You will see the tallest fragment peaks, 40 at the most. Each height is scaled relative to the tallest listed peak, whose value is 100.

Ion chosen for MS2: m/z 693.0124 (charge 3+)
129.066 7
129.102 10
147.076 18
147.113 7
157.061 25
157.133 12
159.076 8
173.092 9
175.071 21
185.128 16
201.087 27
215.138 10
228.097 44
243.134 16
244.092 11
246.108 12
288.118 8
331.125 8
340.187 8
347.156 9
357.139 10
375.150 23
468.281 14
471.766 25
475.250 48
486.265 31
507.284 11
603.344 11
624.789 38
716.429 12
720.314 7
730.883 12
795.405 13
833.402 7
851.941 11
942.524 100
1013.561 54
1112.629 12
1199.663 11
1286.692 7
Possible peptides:
  SSAELESSSSVAPELKPSGSK, 0.99
Modified residues: none
Bond coverage: 14 of 20
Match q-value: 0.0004
Measured neutral mass: 2076.015 Da
What each peak is: 147.113 y1, 475.250 y5, 603.344 y6, 716.429 y7, 942.524 y9, 471.766 y9(2+), 1013.561 y10, 507.284 y10(2+), 1112.629 y11, 1199.663 y12, 1286.692 y13, 730.883 y15(2+), 795.405 y16(2+), 851.941 y17(2+), 175.071 b2, 246.108 b3, 375.150 b4, 129.102 y1-H2O, 157.061 b2-H2O, 228.097 b3-H2O, 357.139 b4-H2O, 147.076 a2, 347.156 a4, 159.076 internal SA, 173.092 internal AE-CO, 201.087 internal AE, 215.138 internal EL-CO, 243.134 internal EL, 288.118 internal SAE, 340.187 internal PEL, 468.281 internal PELK

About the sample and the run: Biological source: Marchantia polymorpha. The digest was prepared with trypsin. Instrument: Orbitrap Exploris 480 (fragmentation by HCD).